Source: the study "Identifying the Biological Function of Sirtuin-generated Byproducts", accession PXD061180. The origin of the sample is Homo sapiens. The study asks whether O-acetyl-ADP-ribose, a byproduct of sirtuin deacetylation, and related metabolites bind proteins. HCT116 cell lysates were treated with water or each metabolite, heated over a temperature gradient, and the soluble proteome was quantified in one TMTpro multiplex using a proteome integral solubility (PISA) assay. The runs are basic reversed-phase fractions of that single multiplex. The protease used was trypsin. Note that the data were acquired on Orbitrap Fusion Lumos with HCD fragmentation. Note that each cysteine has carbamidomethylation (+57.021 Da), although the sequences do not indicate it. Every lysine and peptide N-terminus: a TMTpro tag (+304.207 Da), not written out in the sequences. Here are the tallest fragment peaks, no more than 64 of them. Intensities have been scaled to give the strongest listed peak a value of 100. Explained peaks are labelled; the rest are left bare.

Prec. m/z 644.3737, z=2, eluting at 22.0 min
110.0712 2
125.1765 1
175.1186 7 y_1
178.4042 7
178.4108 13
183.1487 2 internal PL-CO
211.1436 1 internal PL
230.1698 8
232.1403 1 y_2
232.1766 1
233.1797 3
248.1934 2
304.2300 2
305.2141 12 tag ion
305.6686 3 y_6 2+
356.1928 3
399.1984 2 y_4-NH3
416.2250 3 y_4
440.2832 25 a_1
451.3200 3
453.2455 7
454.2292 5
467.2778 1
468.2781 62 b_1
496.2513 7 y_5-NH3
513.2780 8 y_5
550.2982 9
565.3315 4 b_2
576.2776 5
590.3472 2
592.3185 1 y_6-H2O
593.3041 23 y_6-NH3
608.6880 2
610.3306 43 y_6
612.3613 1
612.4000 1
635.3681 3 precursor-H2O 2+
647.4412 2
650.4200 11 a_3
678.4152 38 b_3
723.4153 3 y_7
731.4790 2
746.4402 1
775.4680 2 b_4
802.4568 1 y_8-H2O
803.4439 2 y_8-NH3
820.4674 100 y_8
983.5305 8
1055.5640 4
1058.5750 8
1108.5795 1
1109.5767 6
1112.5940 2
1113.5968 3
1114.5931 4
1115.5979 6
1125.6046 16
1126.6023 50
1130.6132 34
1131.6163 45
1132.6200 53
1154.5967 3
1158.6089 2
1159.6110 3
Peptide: YPLPPPSGR
Match confidence: 0.99
Mods: only the fixed ones
Formula: C54[13C]7H95N13[15N]2O15
Calculated mass: 1286.7308 Da
Precursor mass error: +1.6 ppm
Intensity explained: 52%
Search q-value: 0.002
Protein match: 5'-3' exoribonuclease 2 (XRN2, Q9H0D6)
Measured neutral mass: 1286.733 Da
Stretches of unproven order: P6-S7